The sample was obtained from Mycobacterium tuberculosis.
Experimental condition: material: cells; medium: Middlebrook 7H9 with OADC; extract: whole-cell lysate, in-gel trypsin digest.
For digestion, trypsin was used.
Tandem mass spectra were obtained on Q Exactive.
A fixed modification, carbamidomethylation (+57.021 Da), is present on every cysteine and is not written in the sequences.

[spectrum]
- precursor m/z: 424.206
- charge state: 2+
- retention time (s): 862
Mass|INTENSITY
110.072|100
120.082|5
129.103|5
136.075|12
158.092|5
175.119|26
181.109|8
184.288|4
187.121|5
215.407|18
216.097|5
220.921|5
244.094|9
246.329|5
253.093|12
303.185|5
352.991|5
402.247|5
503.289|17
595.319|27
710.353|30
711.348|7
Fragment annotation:
mz,ion
175.119,y1
595.319,y5
710.353,y6
253.093,b2
158.092,y1-NH3
110.072,immonium H
136.075,immonium Y
Best hit: HDGLSYR (probable)
Mods: none
Chemical formula: C36H54N12O12
Share of listed intensity explained: 66%
Cleavages seen: 3 of 6
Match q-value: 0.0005
Observed mass: 846.397 Da
Residues the ladder does not order: G3-Y6